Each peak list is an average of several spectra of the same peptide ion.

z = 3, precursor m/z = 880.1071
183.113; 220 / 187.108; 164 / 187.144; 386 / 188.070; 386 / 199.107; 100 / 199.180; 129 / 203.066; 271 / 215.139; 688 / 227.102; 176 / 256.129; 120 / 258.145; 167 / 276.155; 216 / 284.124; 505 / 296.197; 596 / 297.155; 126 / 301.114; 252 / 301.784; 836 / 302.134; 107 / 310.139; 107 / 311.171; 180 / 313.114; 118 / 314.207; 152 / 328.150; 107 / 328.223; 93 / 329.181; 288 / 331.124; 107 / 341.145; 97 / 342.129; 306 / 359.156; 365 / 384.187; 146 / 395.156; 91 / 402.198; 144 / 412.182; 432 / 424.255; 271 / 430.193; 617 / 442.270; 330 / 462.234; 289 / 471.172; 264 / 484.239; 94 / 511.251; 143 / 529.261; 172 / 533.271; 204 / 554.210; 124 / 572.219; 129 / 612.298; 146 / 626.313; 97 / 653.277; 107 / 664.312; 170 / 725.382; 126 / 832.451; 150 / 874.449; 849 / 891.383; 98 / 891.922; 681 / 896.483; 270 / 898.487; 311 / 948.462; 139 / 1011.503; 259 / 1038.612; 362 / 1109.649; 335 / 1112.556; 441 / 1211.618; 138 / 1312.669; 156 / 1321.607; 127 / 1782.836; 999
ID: DSVGAVTLIPEDETVTHPIMAWEK [0.99]
Chemical formula: C117H184N28O39S
Theoretical neutral mass: 2637.2996 Da
Cleavages seen: 16 of 23
Protein's organism: Escherichia coli
Order not fixed by the main ion series: D1-S2, T7-L8, P10-E13, P18-I19, E23-K24
Fragment annotation:
183.113; 220 <none> / 187.108; 164 <int. SV> / 187.144; 386 <int. TL-CO> / 188.070; 386 <none> / 199.107; 100 <int. PE-CO> / 199.180; 129 <none> / 203.066; 271 <b2> / 215.139; 688 <int. TL> / 227.102; 176 <int. PE> / 256.129; 120 <none> / 258.145; 167 <y2-H2O> / 276.155; 216 <y2> / 284.124; 505 <b3-H2O> / 296.197; 596 <int. VTL-H2O> / 297.155; 126 <none> / 301.114; 252 <none> / 301.784; 836 <none> / 302.134; 107 <b3> / 310.139; 107 <none> / 311.171; 180 <none> / 313.114; 118 <none> / 314.207; 152 <int. VTL> / 328.150; 107 <none> / 328.223; 93 <int. TLI> / 329.181; 288 <int. GAVT> / 331.124; 107 <none> / 341.145; 97 <b4-H2O> / 342.129; 306 <int. PED> / 359.156; 365 <b4> / 384.187; 146 <none> / 395.156; 91 <none> / 402.198; 144 <a5> / 412.182; 432 <b5-H2O> / 424.255; 271 <none> / 430.193; 617 <b5> / 442.270; 330 <none> / 462.234; 289 <y3> / 471.172; 264 <int. PEDE> / 484.239; 94 <none> / 511.251; 143 <b6-H2O> / 529.261; 172 <b6> / 533.271; 204 <y4> / 554.210; 124 <none> / 572.219; 129 <int. PEDET> / 612.298; 146 <b7-H2O> / 626.313; 97 <none> / 653.277; 107 <none> / 664.312; 170 <y5> / 725.382; 126 <b8-H2O> / 832.451; 150 <none> / 874.449; 849 <y7> / 891.383; 98 <none> / 891.922; 681 <y15++> / 896.483; 270 <none> / 898.487; 311 <none> / 948.462; 139 <y16++> / 1011.503; 259 <y8> / 1038.612; 362 <none> / 1109.649; 335 <none> / 1112.556; 441 <y9> / 1211.618; 138 <y10> / 1312.669; 156 <y11> / 1321.607; 127 <none> / 1782.836; 999 <y15>

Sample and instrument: Derived from Escherichia coli. Fragmentation by HCD.